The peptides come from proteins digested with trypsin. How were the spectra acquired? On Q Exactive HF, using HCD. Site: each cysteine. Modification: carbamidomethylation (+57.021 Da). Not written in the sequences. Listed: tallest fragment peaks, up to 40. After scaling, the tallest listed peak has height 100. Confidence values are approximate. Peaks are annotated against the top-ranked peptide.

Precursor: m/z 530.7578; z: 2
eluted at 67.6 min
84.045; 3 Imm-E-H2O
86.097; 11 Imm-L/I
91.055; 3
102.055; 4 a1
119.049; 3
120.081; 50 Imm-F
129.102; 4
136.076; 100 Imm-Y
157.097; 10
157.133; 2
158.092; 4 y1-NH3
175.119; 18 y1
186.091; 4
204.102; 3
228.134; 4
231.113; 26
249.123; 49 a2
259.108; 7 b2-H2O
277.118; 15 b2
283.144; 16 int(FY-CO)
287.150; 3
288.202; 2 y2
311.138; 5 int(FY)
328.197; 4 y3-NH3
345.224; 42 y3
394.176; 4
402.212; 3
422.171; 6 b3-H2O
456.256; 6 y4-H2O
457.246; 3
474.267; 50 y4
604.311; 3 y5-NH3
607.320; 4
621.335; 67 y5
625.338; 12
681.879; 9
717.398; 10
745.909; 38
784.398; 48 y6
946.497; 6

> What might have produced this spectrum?
EFYFEGLR, 0.99

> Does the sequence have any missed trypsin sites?
No missed cleavages.

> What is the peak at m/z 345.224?
m/z 345.224: y3, the last 3 residues (GLR), charge 1+.